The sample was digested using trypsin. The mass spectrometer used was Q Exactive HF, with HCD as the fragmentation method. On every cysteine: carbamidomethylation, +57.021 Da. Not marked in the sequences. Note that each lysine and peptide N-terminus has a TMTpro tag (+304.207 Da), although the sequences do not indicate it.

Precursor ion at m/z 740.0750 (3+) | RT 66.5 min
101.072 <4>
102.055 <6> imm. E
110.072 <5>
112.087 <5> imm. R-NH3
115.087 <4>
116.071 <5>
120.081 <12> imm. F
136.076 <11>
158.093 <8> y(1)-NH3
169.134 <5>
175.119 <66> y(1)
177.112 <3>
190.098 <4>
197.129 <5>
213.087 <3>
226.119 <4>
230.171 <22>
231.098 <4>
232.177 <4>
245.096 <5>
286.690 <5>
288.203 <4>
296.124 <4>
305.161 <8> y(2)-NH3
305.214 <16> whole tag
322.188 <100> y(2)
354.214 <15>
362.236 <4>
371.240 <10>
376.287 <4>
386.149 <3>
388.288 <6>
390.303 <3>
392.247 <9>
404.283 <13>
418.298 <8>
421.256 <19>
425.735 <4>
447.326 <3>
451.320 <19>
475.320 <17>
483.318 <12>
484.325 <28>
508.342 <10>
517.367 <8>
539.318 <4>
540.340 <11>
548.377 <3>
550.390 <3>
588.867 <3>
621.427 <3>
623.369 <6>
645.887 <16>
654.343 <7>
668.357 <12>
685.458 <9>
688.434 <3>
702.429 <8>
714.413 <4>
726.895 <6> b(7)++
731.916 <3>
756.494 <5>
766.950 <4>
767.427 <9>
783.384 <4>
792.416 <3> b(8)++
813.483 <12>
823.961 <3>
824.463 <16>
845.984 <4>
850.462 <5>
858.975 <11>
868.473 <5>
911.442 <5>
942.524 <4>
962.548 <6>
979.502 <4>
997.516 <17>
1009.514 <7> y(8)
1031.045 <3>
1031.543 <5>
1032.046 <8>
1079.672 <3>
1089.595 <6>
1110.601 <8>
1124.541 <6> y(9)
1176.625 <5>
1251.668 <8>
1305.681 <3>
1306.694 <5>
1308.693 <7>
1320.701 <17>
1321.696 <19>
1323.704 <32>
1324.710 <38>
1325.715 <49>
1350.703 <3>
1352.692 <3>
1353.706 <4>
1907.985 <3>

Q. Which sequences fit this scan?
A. KEIDDENMVITFR (98%)
Probably co-isolated: SFEVTELPVR/2 at m/z 740.92, with 371.240 [y(3)]; 484.325 [y(4)]; 539.318 [b(2)]; 668.357 [b(3)]; 714.413 [y(6)]; 767.427 [b(4)]; 813.483 [y(7)]; 868.473 [b(5)]; 942.524 [y(8)]; 997.516 [b(6)]; 1089.595 [y(9)]; 1110.601 [b(7)]